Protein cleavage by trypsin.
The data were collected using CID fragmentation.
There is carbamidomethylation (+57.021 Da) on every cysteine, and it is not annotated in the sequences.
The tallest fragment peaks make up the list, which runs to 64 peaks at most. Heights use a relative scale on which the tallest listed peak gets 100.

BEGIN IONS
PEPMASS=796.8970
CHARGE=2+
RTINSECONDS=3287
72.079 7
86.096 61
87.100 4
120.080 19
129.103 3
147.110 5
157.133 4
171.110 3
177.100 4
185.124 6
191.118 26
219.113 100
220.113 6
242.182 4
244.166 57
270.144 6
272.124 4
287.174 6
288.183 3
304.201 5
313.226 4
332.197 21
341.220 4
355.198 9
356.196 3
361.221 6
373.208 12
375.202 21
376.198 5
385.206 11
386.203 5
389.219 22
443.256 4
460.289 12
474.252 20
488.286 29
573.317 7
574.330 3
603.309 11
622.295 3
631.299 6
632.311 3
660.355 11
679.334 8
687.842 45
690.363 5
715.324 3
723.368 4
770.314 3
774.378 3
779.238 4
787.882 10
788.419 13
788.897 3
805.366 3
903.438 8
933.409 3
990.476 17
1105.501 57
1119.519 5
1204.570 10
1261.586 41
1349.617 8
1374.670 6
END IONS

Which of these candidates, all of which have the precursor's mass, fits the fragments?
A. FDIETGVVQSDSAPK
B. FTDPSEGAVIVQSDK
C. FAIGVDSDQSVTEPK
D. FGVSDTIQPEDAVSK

Choice C, FAIGVDSDQSVTEPK. Matched b and y ions per candidate: 4 for A, 2 for B, 24 for C and 2 for D.

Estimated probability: 0.99
Annotation: {"72.079": "imm(V)", "86.096": "imm(L/I)", "87.100": "imm(L/I) iso1", "120.080": "imm(F)", "129.103": "y1-H2O+", "147.110": "y1+", "191.118": "a2+", "219.113": "b2+", "244.166": "y2+", "272.124": "GVD internal", "304.201": "a3+", "332.197": "b3+", "341.220": "AIGV internal", "355.198": "y3-H2O+", "361.221": "a4+", "373.208": "y3+", "385.206": "IGVD internal", "386.203": "y7-NH3++", "389.219": "b4+", "460.289": "a5+", "474.252": "y4+", "488.286": "b5+", "573.317": "y5+", "603.309": "b6+", "622.295": "y12-H2O++", "631.299": "y12++", "660.355": "y6+", "679.334": "y13-NH3++", "687.842": "y13++", "723.368": "y14++", "787.882": "precursor-H2O++", "788.419": "y7+", "805.366": "b8+", "903.438": "y8+", "990.476": "y9+", "1105.501": "y10+", "1119.519": "b11+", "1204.570": "y11+", "1261.586": "y12+", "1349.617": "b13+", "1374.670": "y13+"}